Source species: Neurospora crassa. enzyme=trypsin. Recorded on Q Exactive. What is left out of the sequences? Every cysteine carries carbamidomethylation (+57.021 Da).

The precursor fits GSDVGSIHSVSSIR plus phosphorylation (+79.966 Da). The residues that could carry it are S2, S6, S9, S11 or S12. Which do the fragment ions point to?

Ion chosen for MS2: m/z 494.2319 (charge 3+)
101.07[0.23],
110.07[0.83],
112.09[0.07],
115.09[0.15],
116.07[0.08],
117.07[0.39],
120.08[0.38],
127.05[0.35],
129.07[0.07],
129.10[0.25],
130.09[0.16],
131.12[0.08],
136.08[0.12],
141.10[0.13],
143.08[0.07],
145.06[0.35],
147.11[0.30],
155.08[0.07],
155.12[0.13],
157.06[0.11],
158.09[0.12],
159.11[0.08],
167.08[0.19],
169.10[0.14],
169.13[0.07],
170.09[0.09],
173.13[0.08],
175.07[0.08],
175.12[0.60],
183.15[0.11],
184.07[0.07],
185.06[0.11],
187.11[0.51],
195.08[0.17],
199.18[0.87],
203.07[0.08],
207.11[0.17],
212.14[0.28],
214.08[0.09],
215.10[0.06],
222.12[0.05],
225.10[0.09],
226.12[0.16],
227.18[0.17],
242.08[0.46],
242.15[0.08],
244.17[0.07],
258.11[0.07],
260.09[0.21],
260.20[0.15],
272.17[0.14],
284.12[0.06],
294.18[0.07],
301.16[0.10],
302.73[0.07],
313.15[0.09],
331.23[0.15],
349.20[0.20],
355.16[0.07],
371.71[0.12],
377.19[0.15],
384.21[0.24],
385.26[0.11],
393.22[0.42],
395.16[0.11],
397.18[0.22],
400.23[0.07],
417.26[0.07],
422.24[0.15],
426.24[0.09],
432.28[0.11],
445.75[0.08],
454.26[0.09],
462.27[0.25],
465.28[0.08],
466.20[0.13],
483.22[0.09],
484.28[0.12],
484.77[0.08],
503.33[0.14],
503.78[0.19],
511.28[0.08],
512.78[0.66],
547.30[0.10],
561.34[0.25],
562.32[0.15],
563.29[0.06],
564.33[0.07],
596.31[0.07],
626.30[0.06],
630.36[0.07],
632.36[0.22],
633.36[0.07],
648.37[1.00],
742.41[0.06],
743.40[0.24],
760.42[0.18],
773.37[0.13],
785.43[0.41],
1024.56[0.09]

Looking at y7++ at 393.22, y6 at 648.37 and y7 at 785.43, the match is with S6, not with S9. There is a fit between b2 at 145.06 and b3 at 260.09 and S6, and none between b2 at 145.06 and b3 at 260.09 and S2. Placement on S6 fits y7++ at 393.22, y6 at 648.37 and y7 at 785.43; placement on S11 does not. Assigned site S6: GSDVGS[Phospho]IHSVSSIR.

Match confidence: 99%
Fragment assignments:
648.37	y6
110.07	Imm-H
512.78	y10-H3PO4++
175.12	y1
242.08	b3-H2O
393.22	y7++
785.43	y7
117.07	a2
127.05	b2-H2O
145.06	b2
462.27	y4
561.34	y5
384.21	y7-H2O++
260.09	b3
562.32	y11-H3PO4++
158.09	y1-NH3
1024.56	y10-H3PO4
112.09	Imm-R-NH3
630.36	y6-H2O